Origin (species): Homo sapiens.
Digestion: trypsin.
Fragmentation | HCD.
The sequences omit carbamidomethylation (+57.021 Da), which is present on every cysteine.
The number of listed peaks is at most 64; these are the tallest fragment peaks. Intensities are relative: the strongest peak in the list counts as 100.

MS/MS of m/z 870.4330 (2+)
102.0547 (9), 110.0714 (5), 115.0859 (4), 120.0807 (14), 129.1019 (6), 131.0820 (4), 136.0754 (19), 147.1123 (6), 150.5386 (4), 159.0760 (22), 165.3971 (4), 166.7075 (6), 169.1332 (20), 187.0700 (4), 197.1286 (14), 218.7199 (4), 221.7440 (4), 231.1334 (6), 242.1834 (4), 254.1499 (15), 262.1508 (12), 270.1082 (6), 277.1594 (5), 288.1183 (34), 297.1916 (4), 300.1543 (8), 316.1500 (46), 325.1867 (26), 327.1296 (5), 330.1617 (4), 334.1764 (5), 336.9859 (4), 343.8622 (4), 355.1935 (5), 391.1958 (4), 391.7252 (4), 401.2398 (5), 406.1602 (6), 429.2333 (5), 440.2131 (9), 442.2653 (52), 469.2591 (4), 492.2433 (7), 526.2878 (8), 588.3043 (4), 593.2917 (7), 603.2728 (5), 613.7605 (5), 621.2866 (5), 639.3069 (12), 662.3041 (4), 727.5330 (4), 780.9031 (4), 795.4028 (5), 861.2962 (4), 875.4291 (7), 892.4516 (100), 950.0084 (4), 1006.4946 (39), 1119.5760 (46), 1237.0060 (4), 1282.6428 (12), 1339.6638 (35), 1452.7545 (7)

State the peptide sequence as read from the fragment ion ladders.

A neutral mass of 1738.851 Da follows from the precursor at m/z 870.4330 with charge 2+.

y ions: C-terminus first, starting mass water plus a proton (19.018):
y2 262.1508: +243.1330 = a gap, perhaps D + K, or R + S
y3 391.1958: +129.0450 = perhaps E
y4 492.2433: +101.0475 = T
y5 639.3069: +147.0636 = F
y(n) 795.4028: +156.0959 = a gap, perhaps R, or G + V
y(n) 892.4516: +97.0488 = P
y(n) 1006.4946: +114.0430 = N
y(n) 1119.5760: +113.0814 = L/I
y(n) 1282.6428: +163.0668 = Y
y(n) 1339.6638: +57.0210 = G
y(n) 1452.7545: +113.0907 = L/I
Mass difference, last y ion to MH+: 287.10 = a gap, left open

Stepping through the b ions from the N-terminus, beginning from a proton (1.007):
b2 159.0760: +158.0687 = a gap, perhaps A + S, or G + T
b3 288.1183: +129.0423 = E
b(n) 621.2866: +333.1683 = a gap, left open

These steps get as far as {158.0687}ELGYLNP{156.0959}FT{129.0450}{243.1330}, leaving the gaps open. Leu and Ile weigh the same, so both are written L.

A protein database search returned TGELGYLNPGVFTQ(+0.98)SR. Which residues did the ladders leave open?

158.0687 = TG (calculated 158.069)
156.0959 = GV (calculated 156.090)
129.0450 = Q(+0.98) (calculated 129.043)
243.1330 = SR (calculated 243.133)
The whole peptide comes to 1738.853 Da, against 1738.851 measured.

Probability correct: 0.99
Fragment assignments: Imm-E 102.0547, Imm-F 120.0807, a2 131.0820, Imm-Y 136.0754, b2 159.0760, int(GE) 187.0700, int(PGV) 254.1499, y2 262.1508, b3-H2O 270.1082, b3 288.1183, int(GEL) 300.1543, int(LNP) 325.1867, int(LGY) 334.1764, y3 391.1958, b5-H2O 440.2131, y4 492.2433, a6 593.2917, b6-H2O 603.2728, b6 621.2866, y5 639.3069, y7 795.4028, y8-NH3 875.4291, y8 892.4516, y9 1006.4946, y10 1119.5760, y11 1282.6428, y12 1339.6638, y13 1452.7545